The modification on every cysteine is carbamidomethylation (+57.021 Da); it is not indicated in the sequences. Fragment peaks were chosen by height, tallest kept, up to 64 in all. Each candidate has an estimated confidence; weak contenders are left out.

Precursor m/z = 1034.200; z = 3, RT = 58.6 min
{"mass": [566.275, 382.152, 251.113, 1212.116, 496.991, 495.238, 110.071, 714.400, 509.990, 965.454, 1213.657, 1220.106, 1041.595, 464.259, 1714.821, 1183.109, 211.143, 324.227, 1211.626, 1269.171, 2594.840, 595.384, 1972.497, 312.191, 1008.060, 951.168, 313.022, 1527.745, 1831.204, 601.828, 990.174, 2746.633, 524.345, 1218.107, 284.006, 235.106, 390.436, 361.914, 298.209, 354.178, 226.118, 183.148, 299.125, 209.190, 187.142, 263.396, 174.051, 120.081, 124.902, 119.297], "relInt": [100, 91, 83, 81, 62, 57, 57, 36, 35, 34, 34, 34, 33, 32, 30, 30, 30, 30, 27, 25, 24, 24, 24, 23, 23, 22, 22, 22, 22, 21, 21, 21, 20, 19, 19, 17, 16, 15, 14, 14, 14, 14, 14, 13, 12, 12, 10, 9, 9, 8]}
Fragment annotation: 110.071 is H immonium; 120.081 is F immonium; 226.118 is internal PQ; 251.113 is b2; 298.209 is internal LAL; 354.178 is internal PQQ; 382.152 is b3; 464.259 is y4; 495.238 is b4; 566.275 is b5; 601.828 is b11^2; 714.400 is y6; 1041.595 is y9; 1183.109 is y21^2; 1211.626 is y22^2; 1213.657 is y11; 1714.821 is y15
Plausible peptides:
1. (+42.01)-AHMLALGPQQLLAQDEEGDTLLHLFAAR (90%)
Elemental formula: C137H218N38O42S; Calculated mass: 3099.5812 Da; Bonds covered: 12 of 27; Source protein: NF-kappa-B inhibitor delta (NFKBID, Q8NI38); Protein's organism: Homo sapiens

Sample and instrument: The sample analysed here came from Homo sapiens. The proteins were cleaved with trypsin. The fragments were produced by HCD.